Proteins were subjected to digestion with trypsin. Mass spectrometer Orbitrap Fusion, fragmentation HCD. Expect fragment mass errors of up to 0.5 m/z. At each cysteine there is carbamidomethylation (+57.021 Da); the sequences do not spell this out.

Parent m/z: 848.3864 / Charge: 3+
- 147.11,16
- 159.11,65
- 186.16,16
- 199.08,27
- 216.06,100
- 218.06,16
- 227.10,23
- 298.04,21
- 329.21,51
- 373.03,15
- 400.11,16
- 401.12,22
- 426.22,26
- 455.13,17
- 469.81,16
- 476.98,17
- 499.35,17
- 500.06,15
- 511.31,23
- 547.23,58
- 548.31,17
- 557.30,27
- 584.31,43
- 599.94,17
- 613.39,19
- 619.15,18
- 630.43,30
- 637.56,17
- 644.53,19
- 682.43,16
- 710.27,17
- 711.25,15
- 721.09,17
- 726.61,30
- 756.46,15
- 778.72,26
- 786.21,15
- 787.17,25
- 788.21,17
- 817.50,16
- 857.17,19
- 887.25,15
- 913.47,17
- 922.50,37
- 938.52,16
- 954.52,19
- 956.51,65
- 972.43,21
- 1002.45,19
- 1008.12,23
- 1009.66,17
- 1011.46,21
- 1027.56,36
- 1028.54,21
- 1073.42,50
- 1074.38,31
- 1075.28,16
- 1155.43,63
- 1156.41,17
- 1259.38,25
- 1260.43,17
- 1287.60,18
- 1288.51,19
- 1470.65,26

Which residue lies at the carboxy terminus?
Lysine [K].

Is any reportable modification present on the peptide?
Yes, this peptide carries oxidation on M17.

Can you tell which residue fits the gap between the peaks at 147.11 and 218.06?
They sit 70.95 apart, and that matches alanine (A) (residue mass 71.04).

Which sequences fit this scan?
TNLLAAAAGENEEWTDM(ox)YPTMAK - 0.99

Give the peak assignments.
y1 +K	147.11
y2 +A	218.06
y5 +PTM	547.23
y6 +Y	710.27
y8 +DM(ox)	972.43
y9 +T	1073.42
y10 +W	1259.38
y10^2+	630.43
b2 +TN	216.06
b3 +L	329.21
b6 +LAA	584.31
b14	1470.65
b15^2+ +T	786.21
b2-NH3	199.08
b12 or y21-H2O^2+	1155.43
imm. W	159.11
y5 isotope	548.31
y9 isotope	1074.38
y10 isotope	1260.43

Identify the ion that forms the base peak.
The annotation at m/z 216.06 is b2, which stands for the first 2 residues (TN), charge 1+.

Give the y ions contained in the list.
y1, y2, y5, y6, y8, y9 and y10.